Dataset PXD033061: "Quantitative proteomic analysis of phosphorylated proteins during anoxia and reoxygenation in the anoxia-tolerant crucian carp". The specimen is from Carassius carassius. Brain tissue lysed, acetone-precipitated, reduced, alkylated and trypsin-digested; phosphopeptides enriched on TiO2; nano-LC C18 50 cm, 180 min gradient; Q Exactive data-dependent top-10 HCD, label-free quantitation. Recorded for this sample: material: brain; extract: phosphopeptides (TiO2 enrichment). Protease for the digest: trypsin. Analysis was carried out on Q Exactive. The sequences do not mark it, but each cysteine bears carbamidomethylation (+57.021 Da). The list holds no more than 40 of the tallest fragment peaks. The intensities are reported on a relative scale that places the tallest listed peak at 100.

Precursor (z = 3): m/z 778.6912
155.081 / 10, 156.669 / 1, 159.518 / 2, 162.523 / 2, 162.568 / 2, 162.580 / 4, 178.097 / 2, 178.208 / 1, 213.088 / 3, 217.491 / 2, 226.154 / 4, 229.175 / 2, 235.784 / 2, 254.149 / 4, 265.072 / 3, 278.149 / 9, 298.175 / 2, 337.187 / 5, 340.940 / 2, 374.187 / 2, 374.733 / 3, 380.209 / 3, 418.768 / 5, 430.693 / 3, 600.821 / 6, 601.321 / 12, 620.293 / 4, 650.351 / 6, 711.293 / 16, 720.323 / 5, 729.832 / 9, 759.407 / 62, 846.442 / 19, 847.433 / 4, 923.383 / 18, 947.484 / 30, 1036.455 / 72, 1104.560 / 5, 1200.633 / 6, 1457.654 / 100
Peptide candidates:
* T[Phospho]PPCCLPDIPGVTSPPSVTMK: very likely, 90%
PTMs: phosphorylation on T1
Elemental formula: C97H161N24O34PS3
Precursor error: +0.5 ppm
Explained intensity: 55%
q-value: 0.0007
From protein: Eukaryotic translation initiation factor 4E-binding protein 3-like (LOC113038658, A0A6P6IWA5)
Fragment matches:
y7 759.41
y7++ 380.21
y8 846.44
y9 947.48
y12 1200.63
y12++ 600.82
b6-H3PO4 711.29
b8-H3PO4 923.38
b9-H3PO4 1036.46
internal PG 155.08
internal PD 213.09
internal PGV 254.15